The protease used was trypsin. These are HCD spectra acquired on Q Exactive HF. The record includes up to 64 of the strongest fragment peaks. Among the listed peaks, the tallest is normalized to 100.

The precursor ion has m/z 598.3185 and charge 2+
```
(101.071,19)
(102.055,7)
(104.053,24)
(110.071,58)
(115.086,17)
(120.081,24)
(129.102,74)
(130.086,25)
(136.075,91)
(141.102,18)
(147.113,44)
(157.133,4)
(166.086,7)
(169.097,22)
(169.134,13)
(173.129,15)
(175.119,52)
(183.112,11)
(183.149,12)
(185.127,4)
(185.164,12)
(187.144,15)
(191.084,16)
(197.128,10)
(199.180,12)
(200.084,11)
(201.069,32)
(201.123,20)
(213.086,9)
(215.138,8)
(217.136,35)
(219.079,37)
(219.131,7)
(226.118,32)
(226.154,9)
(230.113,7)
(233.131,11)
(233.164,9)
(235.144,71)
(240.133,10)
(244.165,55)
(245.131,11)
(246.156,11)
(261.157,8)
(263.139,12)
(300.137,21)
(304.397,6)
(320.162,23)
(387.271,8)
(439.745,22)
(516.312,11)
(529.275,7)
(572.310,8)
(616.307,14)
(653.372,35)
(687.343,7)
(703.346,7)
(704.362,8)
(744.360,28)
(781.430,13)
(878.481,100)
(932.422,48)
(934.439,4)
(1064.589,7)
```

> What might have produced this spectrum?
  MSVPQHEVIR 0.99

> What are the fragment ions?
175.119 → y1
387.271 → y3
516.312 → y4
653.372 → y5
781.430 → y6
878.481 → y7
439.745 → y7^2+
1064.589 → y9
219.079 → b2
201.069 → b2-H2O
300.137 → b3-H2O
191.084 → a2
101.071 → imm(Q)
102.055 → imm(E)
104.053 → imm(M)
110.071 → imm(H)
Likely also present: YVGMGASGPEAR, 2+, precursor 597.79. Ions: y2 246.156, b2 263.139, b3 320.162, y5 529.275, y6 616.307, y7 687.343, y8 744.360, y10 932.422